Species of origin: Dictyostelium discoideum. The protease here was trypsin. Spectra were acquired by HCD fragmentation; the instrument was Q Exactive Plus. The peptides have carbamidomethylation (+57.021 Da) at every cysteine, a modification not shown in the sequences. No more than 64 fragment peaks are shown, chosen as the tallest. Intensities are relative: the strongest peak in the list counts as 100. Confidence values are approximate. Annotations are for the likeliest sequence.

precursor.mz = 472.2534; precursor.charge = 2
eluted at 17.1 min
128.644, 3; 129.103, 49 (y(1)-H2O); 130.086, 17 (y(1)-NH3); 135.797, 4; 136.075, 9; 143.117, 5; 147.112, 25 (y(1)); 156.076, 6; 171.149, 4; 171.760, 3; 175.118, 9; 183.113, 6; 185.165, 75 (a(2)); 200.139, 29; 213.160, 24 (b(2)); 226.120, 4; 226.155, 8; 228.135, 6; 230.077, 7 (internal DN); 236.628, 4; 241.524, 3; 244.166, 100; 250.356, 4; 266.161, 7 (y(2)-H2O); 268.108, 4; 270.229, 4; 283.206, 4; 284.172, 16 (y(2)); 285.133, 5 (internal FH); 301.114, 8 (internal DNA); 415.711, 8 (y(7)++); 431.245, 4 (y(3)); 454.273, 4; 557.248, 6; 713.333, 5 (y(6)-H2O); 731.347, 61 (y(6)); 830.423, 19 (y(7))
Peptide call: IVDNAFHK
ID confidence: probable
Also possible: none
Modifications: none
Elemental formula: C43H66N12O12
Monoisotopic mass: 942.4923 Da
Error: -0.1 ppm
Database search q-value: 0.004
Species: Dictyostelium discoideum
Measured neutral mass: 942.492 Da
Order taken from the database: D3-A5